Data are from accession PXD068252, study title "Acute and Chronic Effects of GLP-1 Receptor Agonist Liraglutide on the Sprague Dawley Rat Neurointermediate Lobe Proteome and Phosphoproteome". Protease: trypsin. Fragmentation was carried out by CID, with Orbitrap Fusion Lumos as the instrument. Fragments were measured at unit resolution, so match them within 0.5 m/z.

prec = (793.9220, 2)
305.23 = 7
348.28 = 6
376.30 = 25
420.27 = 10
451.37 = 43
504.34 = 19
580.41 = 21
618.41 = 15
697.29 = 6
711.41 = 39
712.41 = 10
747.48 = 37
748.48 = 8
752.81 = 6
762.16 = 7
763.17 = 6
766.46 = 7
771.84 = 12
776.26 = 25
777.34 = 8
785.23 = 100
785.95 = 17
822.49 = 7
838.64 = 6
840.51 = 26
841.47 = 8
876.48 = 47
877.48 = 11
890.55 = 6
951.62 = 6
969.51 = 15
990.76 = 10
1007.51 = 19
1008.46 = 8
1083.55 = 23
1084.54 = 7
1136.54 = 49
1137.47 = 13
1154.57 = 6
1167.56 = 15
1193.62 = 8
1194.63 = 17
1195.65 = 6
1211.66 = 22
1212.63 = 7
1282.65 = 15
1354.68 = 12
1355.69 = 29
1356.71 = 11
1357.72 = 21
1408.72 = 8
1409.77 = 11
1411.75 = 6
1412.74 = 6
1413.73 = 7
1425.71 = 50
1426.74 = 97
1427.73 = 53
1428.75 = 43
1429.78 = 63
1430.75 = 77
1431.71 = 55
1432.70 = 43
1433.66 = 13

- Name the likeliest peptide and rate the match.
  [TMTpro]-AQNEEMEK[TMTpro]
Posterior probability: 99%

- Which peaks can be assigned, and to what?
  785.23 = precursor-H2O 2+; 1136.54 = b7; 876.48 = b5; 451.37 = y1; 711.41 = y3; 747.48 = b4; 840.51 = y4; 376.30 = b1; 1083.55 = y6; 1211.66 = y7; 580.41 = y2; 1007.51 = b6; 504.34 = b2; 1194.63 = y7-NH3; 969.51 = y5; 618.41 = b3; 1137.47 = b7 M+1; 877.48 = b5 M+1; 712.41 = y3 M+1; 748.48 = b4 M+1; 1193.62 = y7-H2O; 841.47 = y4 M+1; 1008.46 = b6 M+1; 1084.54 = y6 M+1; 1212.63 = y7 M+1; 822.49 = y4-H2O; 348.28 = a1; 1195.65 = y7-NH3 M+1; 951.62 = y5-H2O

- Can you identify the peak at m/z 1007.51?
  The m/z 1007.51 peak is b6, meaning the first 6 residues (AQNEEM), charge 1+.

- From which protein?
  Laminin subunit alpha 2 (Lama2, A0A8I5ZPP7), residues 1850 to 1857 (other genes whose proteins hold it: 1).

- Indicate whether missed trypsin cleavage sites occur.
  There are none.